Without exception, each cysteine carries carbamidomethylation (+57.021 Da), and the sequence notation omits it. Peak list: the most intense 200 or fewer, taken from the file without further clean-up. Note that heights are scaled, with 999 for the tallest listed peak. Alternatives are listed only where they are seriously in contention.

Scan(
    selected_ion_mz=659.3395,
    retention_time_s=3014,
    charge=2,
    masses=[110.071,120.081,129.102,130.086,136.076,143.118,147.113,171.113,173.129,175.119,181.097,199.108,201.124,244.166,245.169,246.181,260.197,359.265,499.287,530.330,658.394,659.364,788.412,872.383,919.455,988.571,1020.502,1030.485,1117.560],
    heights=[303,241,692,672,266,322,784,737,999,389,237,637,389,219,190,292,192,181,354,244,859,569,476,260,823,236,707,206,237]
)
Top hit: LSPTMEEGNIVK, 0.99
PTMs: none
Chemical formula: C56H96N14O20S
Precursor mass error: -0.1 ppm
Matched intensity: 64%
Cleavages seen: 8 of 11
Protein match: Pyruvate dehydrogenase protein X component, mitochondrial (PDHX, O00330)
Location: 64-75
Species: Homo sapiens
Order taken from the database: L1-S2, G8-N9
Annotated peaks: 129.102 y1-H2O | 130.086 y1-NH3 | 147.113 y1 | 171.113 PT-CO internal | 173.129 a2 | 181.097 PT-H2O internal | 199.108 PT internal | 201.124 b2 | 246.181 y2 | 359.265 y3 | 530.330 y5 | 788.412 y7 | 919.455 y8 | 1020.502 y9 | 1117.560 y10

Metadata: organism=Homo sapiens. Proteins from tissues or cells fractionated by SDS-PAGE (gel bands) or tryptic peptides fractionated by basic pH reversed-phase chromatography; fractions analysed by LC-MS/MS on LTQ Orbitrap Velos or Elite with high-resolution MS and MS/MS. Sample conditions: clinical group: histologically normal; time: adult; material: heart; extract: basic reversed-phase peptide fractionation; method: basic reversed-phase fractionation, LTQ Orbitrap Elite; fraction: 01. How were the ions fragmented? By HCD.